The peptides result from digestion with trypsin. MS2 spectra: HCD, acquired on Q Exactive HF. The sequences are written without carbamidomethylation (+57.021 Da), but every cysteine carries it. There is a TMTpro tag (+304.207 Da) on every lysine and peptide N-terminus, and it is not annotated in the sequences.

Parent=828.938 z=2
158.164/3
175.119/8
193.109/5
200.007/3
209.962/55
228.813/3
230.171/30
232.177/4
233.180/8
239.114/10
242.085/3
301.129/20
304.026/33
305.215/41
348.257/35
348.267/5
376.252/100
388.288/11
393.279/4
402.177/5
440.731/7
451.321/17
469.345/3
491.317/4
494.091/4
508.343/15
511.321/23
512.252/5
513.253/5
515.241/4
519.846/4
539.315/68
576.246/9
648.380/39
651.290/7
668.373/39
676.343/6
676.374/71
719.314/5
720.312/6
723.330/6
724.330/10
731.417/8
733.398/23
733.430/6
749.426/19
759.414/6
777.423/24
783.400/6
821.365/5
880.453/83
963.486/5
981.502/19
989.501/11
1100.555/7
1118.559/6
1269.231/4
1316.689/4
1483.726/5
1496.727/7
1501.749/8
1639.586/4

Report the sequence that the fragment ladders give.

The neutral mass is 1655.861 Da for the 2+ precursor at m/z 828.938.

y series read C-terminus first; origin at water plus a proton (19.018):
y1 451.321: +432.303 = K(+304.21)
y2 508.343: +57.022 = G
y3 668.373: +160.030 = C(+57.02)
y4 783.400: +115.027 = D
y5 880.453: +97.053 = P
y6 981.502: +101.049 = T
y7 1118.559: +137.057 = H
What remains between the final y ion and the whole peptide (MH+)? 538.31 = a gap (could be A + Y, or F + S, or H + P, after taking off the terminal +304.21, in either order)

b ladder, starting at 1.007 for a proton, read from the N-terminus:
b1 376.252: +375.245 = A with the terminal +304.21
b2 539.315: +163.063 = Y
b3 676.374: +137.059 = H
b4 777.423: +101.049 = T
b6 989.501: +212.078 = a gap (could be D + P, in either order)
The last b ion falls 649.36 short of MH+ minus water, which corresponds to residues not identified by this step

Peptide: AYHTPDCGK | calculated mass: 1655.859 Da.

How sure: confident, 99%
Identified fragments: int HT 239.11, int YH 301.13, cleaved tag 305.22, a1 348.26, b1 376.25, int YHT 402.18, y5^2+ 440.73, y1 451.32, y2-NH3 491.32, y2 508.34, a2 511.32, b2 539.32, a3 648.38, y3 668.37, b3 676.37, a4 749.43, b4-H2O 759.41, b4 777.42, y4 783.40, y5 880.45, y6-H2O 963.49, y6 981.50, b6 989.50, y7-H2O 1100.56, y7 1118.56